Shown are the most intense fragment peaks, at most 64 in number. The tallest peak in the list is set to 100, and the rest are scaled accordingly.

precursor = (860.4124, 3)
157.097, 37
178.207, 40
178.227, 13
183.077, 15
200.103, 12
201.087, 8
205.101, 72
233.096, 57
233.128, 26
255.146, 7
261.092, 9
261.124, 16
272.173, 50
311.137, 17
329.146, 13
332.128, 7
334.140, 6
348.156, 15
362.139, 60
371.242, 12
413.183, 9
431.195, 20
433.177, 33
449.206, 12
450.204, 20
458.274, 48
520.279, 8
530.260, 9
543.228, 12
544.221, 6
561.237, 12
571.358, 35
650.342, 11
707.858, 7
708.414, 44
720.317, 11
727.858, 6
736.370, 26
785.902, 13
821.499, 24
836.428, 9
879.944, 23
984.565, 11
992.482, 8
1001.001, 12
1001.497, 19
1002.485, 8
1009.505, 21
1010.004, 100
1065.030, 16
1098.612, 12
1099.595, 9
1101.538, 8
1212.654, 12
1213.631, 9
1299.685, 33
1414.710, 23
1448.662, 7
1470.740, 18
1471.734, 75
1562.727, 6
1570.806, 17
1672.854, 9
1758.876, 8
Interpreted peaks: 272.173 y2; 371.242 y3; 458.274 y4; 571.358 y5; 708.414 y6; 821.499 y7; 984.565 y8; 1098.612 y9; 1212.654 y10; 1299.685 y11; 650.342 y11++; 1414.710 y12; 707.858 y12++; 1471.734 y13; 736.370 y13++; 1570.806 y14; 785.902 y14++; 836.428 y15++; 1758.876 y16; 879.944 y16++; 1010.004 y18++; 233.096 b2; 362.139 b3; 433.177 b4; 561.237 b5; 255.146 y2-NH3; 727.858 y13-NH3++; 1001.001 y18-H2O++; 1001.497 y18-NH3++; 1065.030 y19-H2O++; 543.228 b5-H2O; 205.101 a2; 157.097 int VG; 183.077 int EA-H2O; 200.103 int AQ; 201.087 int EA; 233.128 int PY-CO; 261.092 int ME; 261.124 int PY; 311.137 int EAQ-H2O; 329.146 int EAQ; 332.128 int MEA; 348.156 int PYS; 449.206 int PYST
Potential peptides:
  TMEAQPYSTVGN(deam)SNNYLHLSVPR, probability 98%
Modifications: deamidation on N12
Chemical formula: C111H171N31O38S
Calculated monoisotopic mass: 2578.2122 Da
Precursor mass error: +1.2 ppm
Matched intensity: 82%
Backbone bonds with an ion: 19 of 22
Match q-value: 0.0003
Order not shown by the fragments: T1-M2, P6-Y7, P22-R23

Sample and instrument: Sample from Macaca mulatta. Recorded for this sample: material: depleted plasma; health: cortical injury of primary motor cortex; time: 14 days after injury (before second infusion). Enzymatic digestion was performed using trypsin. MS2 spectra: HCD, acquired on Orbitrap Fusion Lumos.